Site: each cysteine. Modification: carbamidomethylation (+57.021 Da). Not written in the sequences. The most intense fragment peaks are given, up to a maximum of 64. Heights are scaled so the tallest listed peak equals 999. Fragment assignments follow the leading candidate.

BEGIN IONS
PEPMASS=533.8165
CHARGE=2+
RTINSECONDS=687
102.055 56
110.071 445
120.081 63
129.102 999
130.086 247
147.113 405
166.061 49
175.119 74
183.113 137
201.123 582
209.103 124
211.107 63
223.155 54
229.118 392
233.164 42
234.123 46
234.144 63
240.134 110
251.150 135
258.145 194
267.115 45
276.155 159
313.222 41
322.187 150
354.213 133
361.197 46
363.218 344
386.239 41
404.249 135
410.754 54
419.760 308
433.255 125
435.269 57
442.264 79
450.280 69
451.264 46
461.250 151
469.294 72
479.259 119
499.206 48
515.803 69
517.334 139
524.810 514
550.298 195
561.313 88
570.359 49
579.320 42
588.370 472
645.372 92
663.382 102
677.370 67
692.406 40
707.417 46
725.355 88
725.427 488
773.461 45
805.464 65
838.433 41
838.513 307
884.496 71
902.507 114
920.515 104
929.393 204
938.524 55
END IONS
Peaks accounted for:
* 129.102 = y1-18
* 201.123 = a2
* 524.810 = precursor-18^2
* 725.427 = y6
* 588.370 = y5
* 110.071 = immonium H
* 147.113 = y1
* 229.118 = b2
* 363.218 = y6^2
* 419.760 = y7^2
* 838.513 = y7
* 130.086 = y1-17
* 550.298 = b5
* 258.145 = y2-18
* 276.155 = y2
* 461.250 = b4-18
* 322.187 = internal LHA
* 517.334 = y4
* 404.249 = y3
* 251.150 = internal LH
* 354.213 = y6-18^2
* 209.103 = internal HA
* 479.259 = b4
* 902.507 = b8-18
* 240.134 = b4^2
* 920.515 = b8
* 663.382 = b6
* 645.372 = b6-18
* 442.264 = internal ALKE
* 469.294 = y8^2
* 450.280 = internal HALK
* 211.107 = b2-18
* 435.269 = internal LHAL
* 102.055 = a1
* 410.754 = y7-18^2
* 223.155 = internal LH-28
* 570.359 = y5-18
* 451.264 = a4
* 707.417 = y6-18
* 773.461 = b7-18
* 386.239 = y3-18
* 313.222 = internal ALK
Putative peptide: EVLHALKEK
Confidence in the match: firm
Mods: none
Formula: C48H83N13O14
Precursor mass error: +0.2 ppm
Backbone bonds with an ion: 8 of 8
Source protein: m-AAA protease-interacting protein 1, mitochondrial (MAIP1, Q8WWC4)
Species: Homo sapiens

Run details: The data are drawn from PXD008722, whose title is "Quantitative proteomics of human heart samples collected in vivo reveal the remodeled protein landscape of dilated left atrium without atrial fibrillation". Organism of origin: Homo sapiens. Conditions of this sample: material: right atrium biopsy; clinical group: mitral valve regurgitation; fraction: 3. Protease for the digest: trypsin. Run on Q Exactive, fragmented with HCD.